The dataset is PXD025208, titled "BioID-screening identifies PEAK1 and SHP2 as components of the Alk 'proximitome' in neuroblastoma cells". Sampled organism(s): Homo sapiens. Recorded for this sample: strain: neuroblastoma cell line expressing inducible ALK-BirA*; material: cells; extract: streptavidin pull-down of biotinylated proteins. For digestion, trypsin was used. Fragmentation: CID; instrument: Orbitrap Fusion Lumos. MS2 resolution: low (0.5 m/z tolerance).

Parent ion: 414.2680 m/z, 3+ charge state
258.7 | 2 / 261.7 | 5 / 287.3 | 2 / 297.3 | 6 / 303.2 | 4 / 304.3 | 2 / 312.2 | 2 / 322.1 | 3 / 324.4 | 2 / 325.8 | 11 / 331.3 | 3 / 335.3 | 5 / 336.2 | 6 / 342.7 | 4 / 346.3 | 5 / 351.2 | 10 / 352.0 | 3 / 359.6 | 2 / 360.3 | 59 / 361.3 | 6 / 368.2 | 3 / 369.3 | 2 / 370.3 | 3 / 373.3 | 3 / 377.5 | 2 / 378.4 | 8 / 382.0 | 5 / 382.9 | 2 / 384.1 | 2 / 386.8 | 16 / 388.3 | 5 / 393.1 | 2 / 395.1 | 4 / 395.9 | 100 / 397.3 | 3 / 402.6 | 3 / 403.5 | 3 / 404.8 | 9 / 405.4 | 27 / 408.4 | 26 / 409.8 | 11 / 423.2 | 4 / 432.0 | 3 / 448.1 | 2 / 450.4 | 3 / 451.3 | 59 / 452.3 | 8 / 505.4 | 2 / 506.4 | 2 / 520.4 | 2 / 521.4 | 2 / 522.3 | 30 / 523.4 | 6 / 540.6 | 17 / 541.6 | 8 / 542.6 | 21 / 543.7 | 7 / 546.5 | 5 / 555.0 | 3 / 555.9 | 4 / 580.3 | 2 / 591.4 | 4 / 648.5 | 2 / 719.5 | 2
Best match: K[TMTpro]SAGAAK[TMTpro] (confidence 0.70); else [TMTpro]-KSAGAAK[TMTpro] (confidence 0.10)
Localization is not certain.
Measured neutral mass: 1239.782 Da
Fragment matches (best match):
m/z 395.9: b6++
m/z 451.3: y1+
m/z 360.3: b5++
m/z 522.3: y2+
m/z 408.4: p-H2O+++
m/z 386.8: b6-H2O++
m/z 325.8: y4++
m/z 351.2: b5-H2O++
m/z 404.8: y6++
m/z 452.3: y1+ isotope
m/z 523.4: y2+ isotope
m/z 591.4: b3+
m/z 520.4: b2+
m/z 648.5: b4+
m/z 719.5: b5+